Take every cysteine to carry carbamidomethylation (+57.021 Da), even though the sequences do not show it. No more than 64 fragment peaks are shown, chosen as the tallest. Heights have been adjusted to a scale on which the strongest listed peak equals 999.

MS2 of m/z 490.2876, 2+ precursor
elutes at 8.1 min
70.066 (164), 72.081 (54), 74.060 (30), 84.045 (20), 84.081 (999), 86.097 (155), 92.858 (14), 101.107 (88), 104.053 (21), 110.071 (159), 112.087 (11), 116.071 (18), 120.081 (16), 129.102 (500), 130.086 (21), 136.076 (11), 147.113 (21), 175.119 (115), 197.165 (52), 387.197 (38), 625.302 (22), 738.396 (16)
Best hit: KLLTHPDR, 0.98
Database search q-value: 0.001
Observed mass: 978.561 Da
Ions assigned: Imm-K-NH3 84.08 | Imm-P 70.07 | Imm-H 110.07 | Imm-L/I 86.10 | y1 175.12 | a1 101.11 | y3 387.20 | Imm-T 74.06 | y5 625.30 | y6 738.40 | Imm-R-NH3 112.09

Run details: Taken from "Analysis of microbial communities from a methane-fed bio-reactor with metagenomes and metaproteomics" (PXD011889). Microbial communities from a methane-fed bioreactor using selenate as the electron acceptor were studied to link community members to methane oxidation and selenate reduction. Metagenomes from biological replicates served as the protein database for metaproteomic detection of expressed proteins. Sample conditions: organism: bioreactor microbial community (Methylocystis, Pseudoxanthomonas, Meiothermus); treatment: methane with selenate as electron acceptor. Cleaved with trypsin. Instrument and fragmentation method: Q Exactive Plus, HCD.